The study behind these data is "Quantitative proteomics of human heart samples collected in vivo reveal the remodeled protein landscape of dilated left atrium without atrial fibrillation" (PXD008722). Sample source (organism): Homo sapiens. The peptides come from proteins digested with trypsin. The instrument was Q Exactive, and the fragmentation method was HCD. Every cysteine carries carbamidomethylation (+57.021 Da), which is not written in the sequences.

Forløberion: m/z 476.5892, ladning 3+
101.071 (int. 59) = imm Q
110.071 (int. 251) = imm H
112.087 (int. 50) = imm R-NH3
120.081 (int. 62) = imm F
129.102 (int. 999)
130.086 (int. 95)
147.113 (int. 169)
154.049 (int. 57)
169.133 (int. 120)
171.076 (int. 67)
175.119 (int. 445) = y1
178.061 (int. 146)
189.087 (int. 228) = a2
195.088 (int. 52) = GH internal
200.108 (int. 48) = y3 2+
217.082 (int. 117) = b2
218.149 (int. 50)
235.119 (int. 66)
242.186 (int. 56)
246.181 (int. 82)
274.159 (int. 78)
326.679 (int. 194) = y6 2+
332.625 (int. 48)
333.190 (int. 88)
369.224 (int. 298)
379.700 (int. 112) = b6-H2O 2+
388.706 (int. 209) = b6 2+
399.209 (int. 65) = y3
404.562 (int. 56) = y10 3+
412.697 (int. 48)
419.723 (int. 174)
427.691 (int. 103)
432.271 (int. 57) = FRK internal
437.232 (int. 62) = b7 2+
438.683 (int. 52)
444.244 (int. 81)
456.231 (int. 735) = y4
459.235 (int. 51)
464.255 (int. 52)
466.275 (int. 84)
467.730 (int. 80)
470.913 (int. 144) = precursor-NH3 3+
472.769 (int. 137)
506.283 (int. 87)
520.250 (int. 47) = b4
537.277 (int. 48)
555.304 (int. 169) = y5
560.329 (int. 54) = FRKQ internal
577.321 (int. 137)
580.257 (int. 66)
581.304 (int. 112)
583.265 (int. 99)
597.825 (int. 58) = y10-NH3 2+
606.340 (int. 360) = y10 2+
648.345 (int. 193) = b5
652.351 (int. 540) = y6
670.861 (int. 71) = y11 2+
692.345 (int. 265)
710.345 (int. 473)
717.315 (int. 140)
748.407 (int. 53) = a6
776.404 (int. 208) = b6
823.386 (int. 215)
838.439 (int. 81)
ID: SEFRKQPVGHSR (confidence 99%)
Mods: none
Matched intensity: 48%
Cleavages seen: 9 of 11
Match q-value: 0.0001
Protein's organism: Homo sapiens
Precursor neutral mass: 1426.746 Da
Likely co-fragmented peptide: KMDAHPPR [z=2] - 369.224 y3, 506.283 y4, 577.321 y5, 583.265 b5, 692.345 y6, 823.386 y7